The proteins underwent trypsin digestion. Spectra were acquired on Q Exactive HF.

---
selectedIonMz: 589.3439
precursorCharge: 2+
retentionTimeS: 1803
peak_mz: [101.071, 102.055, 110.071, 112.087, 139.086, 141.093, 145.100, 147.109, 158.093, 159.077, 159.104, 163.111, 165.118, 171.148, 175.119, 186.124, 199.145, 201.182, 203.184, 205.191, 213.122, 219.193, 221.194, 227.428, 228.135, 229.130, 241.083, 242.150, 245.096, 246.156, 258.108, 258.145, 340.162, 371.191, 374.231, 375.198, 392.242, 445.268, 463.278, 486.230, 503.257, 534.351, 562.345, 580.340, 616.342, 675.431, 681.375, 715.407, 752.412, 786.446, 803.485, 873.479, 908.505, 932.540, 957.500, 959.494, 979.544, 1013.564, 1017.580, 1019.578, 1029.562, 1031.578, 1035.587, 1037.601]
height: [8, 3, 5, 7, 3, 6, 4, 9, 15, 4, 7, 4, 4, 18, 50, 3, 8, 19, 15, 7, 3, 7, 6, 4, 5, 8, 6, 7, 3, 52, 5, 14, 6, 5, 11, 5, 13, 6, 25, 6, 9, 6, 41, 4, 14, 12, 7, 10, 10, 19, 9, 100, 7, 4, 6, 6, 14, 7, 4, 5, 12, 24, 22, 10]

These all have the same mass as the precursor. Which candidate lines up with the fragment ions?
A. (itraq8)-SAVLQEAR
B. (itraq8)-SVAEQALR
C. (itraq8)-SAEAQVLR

A

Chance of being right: 0.99
Fragment matches: 246.156 is y2, 175.119 is y1, 562.345 is b3, 463.278 is b2, 786.446 is y7, 158.093 is y1-NH3, 616.342 is y5, 392.242 is b1, 675.431 is b4, 715.407 is y6, 803.485 is b5, 503.257 is y4, 229.130 is y2-NH3, 101.071 is immonium Q, 112.087 is immonium R-NH3, 242.150 is int(LQ), 445.268 is b2-H2O, 486.230 is y4-NH3, 534.351 is a3, 258.108 is int(QE), 371.191 is int(LQE), 375.198 is y3, 580.340 is parent-H2O++, 932.540 is b6, 102.055 is immonium E